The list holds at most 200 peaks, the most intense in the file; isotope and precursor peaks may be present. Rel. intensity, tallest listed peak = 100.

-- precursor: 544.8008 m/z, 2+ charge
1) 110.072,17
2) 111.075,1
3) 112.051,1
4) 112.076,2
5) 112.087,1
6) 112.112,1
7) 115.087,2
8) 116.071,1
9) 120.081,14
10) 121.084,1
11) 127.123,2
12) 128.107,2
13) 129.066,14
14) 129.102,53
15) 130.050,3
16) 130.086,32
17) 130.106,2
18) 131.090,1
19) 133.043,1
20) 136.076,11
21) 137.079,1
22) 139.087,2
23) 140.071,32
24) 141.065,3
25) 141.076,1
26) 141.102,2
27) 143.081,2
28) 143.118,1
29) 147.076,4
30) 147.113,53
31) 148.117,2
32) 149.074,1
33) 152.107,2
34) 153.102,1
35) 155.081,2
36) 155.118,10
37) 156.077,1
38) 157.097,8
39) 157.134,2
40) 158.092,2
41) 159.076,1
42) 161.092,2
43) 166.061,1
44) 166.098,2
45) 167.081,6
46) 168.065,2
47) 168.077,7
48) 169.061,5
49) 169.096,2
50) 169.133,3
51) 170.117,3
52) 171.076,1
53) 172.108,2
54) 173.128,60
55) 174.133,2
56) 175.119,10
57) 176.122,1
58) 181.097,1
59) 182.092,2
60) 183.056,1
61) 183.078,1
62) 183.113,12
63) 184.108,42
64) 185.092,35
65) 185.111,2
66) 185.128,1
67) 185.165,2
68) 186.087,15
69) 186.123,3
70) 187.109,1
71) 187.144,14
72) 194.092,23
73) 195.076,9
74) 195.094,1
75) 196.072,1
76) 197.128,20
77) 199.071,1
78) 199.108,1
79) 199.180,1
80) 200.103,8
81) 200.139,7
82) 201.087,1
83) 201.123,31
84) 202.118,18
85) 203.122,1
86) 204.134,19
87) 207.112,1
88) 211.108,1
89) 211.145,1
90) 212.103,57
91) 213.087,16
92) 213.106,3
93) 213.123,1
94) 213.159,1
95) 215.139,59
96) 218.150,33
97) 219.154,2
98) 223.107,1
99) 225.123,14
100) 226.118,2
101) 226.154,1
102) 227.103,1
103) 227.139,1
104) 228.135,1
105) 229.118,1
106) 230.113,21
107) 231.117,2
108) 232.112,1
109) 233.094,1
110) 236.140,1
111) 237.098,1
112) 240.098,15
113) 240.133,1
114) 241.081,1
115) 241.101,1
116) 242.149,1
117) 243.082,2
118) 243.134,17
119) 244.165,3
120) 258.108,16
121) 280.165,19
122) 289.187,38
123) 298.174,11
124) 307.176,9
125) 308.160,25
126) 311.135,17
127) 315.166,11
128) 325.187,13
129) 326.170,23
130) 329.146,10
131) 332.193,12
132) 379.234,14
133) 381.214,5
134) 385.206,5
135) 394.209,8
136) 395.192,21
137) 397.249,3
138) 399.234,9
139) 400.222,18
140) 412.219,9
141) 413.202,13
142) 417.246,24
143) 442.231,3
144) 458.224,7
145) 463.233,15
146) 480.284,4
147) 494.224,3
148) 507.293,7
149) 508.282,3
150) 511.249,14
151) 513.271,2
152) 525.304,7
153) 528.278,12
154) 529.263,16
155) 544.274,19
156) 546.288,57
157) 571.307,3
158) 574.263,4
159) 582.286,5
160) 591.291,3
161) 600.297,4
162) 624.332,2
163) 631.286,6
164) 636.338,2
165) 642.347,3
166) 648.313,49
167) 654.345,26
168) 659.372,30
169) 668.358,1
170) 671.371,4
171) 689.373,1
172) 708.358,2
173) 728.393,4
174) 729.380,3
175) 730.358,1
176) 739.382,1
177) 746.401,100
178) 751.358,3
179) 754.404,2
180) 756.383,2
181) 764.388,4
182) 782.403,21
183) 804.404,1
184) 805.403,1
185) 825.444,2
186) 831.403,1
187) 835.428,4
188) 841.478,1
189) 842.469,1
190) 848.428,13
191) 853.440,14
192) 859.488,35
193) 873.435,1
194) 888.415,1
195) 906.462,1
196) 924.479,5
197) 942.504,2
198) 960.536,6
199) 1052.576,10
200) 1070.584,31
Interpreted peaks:
* 115.087 = internal AA-CO
* 129.102 = y1-H2O
* 130.086 = y1-NH3
* 130.106 = y1-H2O isotope
* 131.090 = y1-NH3 isotope
* 143.081 = internal AA
* 147.113 = y1
* 148.117 = y1 isotope
* 172.108 = internal QA-CO
* 187.144 = internal TI-CO
* 197.128 = internal TI-H2O
* 200.103 = internal QA
* 200.139 = y2-H2O
* 201.123 = y2-NH3
* 202.118 = a2
* 203.122 = a2 isotope
* 212.103 = b2-H2O
* 213.087 = b2-NH3
* 213.106 = b2-H2O isotope
* 215.139 = internal TI
* 218.150 = y2
* 219.154 = y2 isotope
* 225.123 = internal IE-H2O
* 230.113 = b2
* 231.117 = b2 isotope
* 240.098 = internal EQ-H2O
* 241.101 = internal EQ-H2O isotope
* 243.134 = internal IE
* 258.108 = internal EQ
* 289.187 = y3
* 311.135 = internal EQA-H2O
* 325.187 = b3-H2O
* 326.170 = b3-NH3
* 329.146 = internal EQA
* 399.234 = y4-H2O
* 400.222 = y4-NH3
* 412.219 = b4-H2O
* 413.202 = b4-NH3
* 417.246 = y4
* 442.231 = internal IEQA
* 458.224 = internal SIEQ
* 525.304 = b5-H2O
* 528.278 = y5-H2O
* 529.263 = y5-NH3
* 642.347 = y6-NH3
* 654.345 = b6-H2O
* 659.372 = y6
* 728.393 = y7-H2O
* 729.380 = y7-NH3
* 746.401 = y7
* 782.403 = b7-H2O
* 841.478 = y8-H2O
* 842.469 = y8-NH3
* 853.440 = b8-H2O
* 859.488 = y8
* 924.479 = b9-H2O
* 960.536 = y9
Likeliest peptide: QTISIEQAAK [0.99]
Mass error: -0.3 ppm
Backbone bonds with an ion: 8 of 9
Neutral mass: 1087.587 Da
Residues the ladder does not order: I5-E6

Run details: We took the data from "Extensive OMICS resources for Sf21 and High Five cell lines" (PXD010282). The study covers Spodoptera frugiperda and Trichoplusia ni. Sample details: strain: Sf21; material: cells; extract: tryptic peptides, high pH reversed-phase prefractionated; method: MaxQuant Andromeda peak list, HCD FTMS. Proteolysis: trypsin. Peaks come from MaxQuant's processed lists, in which most multiply charged fragments are given as 1+.